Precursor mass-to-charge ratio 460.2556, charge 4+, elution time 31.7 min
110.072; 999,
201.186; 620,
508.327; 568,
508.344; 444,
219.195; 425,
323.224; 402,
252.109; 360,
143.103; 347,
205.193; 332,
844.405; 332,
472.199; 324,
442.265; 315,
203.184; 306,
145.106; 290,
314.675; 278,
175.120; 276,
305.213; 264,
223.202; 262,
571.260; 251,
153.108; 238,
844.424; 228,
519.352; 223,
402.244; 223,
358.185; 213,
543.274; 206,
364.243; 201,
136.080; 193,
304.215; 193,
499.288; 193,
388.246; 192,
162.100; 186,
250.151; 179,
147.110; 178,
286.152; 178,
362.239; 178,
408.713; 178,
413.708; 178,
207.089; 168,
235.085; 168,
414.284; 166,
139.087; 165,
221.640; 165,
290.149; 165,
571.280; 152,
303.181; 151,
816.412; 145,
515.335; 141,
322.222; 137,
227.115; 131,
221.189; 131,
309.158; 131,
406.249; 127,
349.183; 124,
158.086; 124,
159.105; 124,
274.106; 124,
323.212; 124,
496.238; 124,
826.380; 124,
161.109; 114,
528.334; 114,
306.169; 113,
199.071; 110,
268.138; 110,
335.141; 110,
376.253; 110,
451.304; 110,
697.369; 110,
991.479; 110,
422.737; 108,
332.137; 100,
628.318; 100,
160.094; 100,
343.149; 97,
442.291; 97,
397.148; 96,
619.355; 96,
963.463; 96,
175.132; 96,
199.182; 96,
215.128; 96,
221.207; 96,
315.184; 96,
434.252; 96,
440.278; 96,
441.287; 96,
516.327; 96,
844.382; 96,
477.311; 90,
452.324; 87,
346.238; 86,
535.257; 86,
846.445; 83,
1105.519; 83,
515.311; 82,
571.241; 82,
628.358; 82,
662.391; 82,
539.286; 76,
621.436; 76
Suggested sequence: [+304.2054]-HNYGVVDSFLVQR (prob. 0.90)
Modifications: an iTRAQ 8-plex tag on the N-terminus; Precursor error: +7.8 ppm; Share of listed intensity explained: 17%; Bond coverage: 6 of 12; Measured neutral mass: 1836.993 Da; Order not shown by the fragments: N2-S8
Identified fragments: 175.120 y1 +R, 303.181 y2 +Q, 402.244 y3 +V, 515.335 y4 +L, 662.391 y5 +F, 442.265 b1 +[+304.2054]-H, 221.640 b1++, 286.152 y2-NH3, 846.445 y7-H2O, 539.286 b2-NH3, 414.284 a1, 110.072 H immonium, 305.213 whole tag

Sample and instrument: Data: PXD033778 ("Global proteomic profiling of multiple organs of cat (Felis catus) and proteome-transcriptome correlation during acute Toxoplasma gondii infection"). Sample origin: Felis catus. The digesting enzyme was trypsin. Acquired on TripleTOF 5600.